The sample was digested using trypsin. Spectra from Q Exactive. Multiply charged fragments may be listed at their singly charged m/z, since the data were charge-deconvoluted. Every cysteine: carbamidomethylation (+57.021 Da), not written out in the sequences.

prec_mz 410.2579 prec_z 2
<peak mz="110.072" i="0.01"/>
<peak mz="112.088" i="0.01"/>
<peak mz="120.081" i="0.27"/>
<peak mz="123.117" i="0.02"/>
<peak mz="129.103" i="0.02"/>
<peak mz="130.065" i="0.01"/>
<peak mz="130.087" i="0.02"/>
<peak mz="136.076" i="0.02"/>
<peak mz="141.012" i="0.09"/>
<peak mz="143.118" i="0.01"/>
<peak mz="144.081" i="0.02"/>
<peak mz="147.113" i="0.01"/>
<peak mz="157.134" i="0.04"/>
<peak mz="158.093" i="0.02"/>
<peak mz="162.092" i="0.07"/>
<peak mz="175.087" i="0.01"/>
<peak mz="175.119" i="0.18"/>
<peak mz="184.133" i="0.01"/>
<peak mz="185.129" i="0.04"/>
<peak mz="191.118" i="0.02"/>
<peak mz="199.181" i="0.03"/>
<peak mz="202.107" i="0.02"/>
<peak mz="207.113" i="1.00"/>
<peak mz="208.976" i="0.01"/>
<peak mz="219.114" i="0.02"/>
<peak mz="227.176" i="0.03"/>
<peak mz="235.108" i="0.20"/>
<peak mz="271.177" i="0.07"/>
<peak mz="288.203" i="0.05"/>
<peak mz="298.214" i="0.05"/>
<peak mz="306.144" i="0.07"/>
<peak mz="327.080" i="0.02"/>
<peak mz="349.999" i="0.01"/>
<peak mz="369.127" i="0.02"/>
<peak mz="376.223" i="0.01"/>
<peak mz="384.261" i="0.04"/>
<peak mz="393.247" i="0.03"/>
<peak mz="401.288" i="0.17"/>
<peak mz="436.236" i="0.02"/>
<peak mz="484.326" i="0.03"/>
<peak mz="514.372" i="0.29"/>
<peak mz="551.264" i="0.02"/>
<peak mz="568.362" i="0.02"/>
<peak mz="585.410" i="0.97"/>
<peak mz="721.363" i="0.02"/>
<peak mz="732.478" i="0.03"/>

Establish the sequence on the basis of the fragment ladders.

For the precursor at m/z 410.2579 in charge state 2+, the neutral mass is 818.501 Da.

Reading from the C-terminal end, the y series starts at water plus a proton (19.018):
y1 175.119: +156.101 = R
y2 288.203: +113.084 = L/I
y3 401.288: +113.085 = L/I
y4 514.372: +113.084 = L/I
y5 585.410: +71.038 = A
y6 732.478: +147.068 = F
From the last y ion to the intact peptide (MH+): 87.03 = S

b series, read from the N-terminus, beginning at a proton (1.007):
b2 235.108: +234.101 = perhaps A + Y, or F + S, or H + P (order unknown)
b3 306.144: +71.036 = A

Result: SFALLLR, 818.501 Da (calculated). The steps do not tell L from I, so the letters chosen there are not shown by the ladders.

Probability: 99%
Interpreted peaks:
| m/z | ion |
|---|---|
| 112.088 | Imm-R-NH3 |
| 120.081 | Imm-F |
| 157.134 | internal AL-CO |
| 158.093 | y1-NH3 |
| 175.119 | y1 |
| 185.129 | internal AL |
| 191.118 | internal FA-CO |
| 199.181 | internal LL-CO |
| 207.113 | a2 |
| 219.114 | internal FA |
| 227.176 | internal LL |
| 235.108 | b2 |
| 271.177 | y2-NH3 |
| 288.203 | y2 |
| 298.214 | internal ALL |
| 306.144 | b3 |
| 384.261 | y3-NH3 |
| 401.288 | y3 |
| 514.372 | y4 |
| 585.410 | y5 |
| 732.478 | y6 |